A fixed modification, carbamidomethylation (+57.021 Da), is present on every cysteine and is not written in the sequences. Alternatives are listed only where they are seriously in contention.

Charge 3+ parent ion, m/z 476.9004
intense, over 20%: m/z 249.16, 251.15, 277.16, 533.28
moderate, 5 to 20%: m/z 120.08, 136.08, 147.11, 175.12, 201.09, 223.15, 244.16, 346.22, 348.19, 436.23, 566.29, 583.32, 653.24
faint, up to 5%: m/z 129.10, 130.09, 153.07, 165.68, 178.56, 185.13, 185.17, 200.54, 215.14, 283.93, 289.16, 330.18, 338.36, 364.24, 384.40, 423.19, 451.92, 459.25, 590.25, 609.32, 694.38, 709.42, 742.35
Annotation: 175.12 y1 | 289.16 y2 | 436.23 y3 | 533.28 y4 | 251.15 b2 | 364.24 b3 | 566.29 b5 | 346.22 b3-18 | 223.15 a2 | 120.08 imm F
Possible identities:
* HLLSDQSDPFNR	secure, 99%
PTMs: none
Molecular formula: C61H93N19O21
Matched intensity: 48%
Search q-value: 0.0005

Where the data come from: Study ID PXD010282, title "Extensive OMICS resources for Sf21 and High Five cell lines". The study covers Spodoptera frugiperda and Trichoplusia ni. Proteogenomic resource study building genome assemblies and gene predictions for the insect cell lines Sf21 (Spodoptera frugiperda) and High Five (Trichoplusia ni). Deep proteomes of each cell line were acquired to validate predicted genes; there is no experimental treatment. Recorded for this sample: strain: High Five; material: cells; extract: tryptic peptides, high pH reversed-phase prefractionated; method: MaxQuant Andromeda peak list, HCD FTMS. Proteins were cut into peptides with trypsin. Peaks come from MaxQuant's processed lists, in which most multiply charged fragments are given as 1+.